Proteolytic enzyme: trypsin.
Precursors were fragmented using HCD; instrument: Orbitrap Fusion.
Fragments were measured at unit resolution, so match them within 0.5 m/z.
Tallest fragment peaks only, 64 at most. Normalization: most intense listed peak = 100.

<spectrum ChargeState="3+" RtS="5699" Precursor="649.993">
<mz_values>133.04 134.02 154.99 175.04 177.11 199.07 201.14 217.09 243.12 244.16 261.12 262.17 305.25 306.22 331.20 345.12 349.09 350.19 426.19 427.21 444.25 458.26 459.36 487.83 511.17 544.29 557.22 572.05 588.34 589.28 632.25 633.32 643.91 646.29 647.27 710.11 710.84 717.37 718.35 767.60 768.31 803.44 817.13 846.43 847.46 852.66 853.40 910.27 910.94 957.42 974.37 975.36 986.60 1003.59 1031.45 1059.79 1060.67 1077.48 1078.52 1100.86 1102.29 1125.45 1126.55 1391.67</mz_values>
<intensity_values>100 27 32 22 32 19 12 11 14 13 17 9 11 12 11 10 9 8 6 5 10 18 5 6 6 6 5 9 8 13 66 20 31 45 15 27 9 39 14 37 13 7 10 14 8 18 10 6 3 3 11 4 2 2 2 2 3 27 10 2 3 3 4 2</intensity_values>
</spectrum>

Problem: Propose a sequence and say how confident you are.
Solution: ISGADINSICQEAGMLAVR
How sure: 0.99
Other possibilities: none found

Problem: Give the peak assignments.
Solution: y1 at 175.04 | y3 at 345.12 | y4 at 458.26 | y5 at 589.28 | y6 at 646.29 | y7 at 717.37 | y8 at 846.43 | y10 at 1077.48 | y13 at 1391.67 | b2 at 201.14 | b5 at 444.25 | b6 at 557.22 | b5-18 at 426.19 | b9-18 at 853.40 | y9 or b10 at 974.37 | p-18^3 at 643.91 | y4 13C at 459.36 | y6 13C at 647.27 | y7 13C at 718.35 | y8 13C at 847.46 | y10 13C at 1078.52

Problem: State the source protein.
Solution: 26S proteasome regulatory subunit 6B (LOC121396601, A0A8J1LDM2), residues 377 to 395; it is shared, with other genes numbering 2.

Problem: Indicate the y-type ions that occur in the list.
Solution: y1, y3, y4, y5, y6, y7, y8, y10 and y13.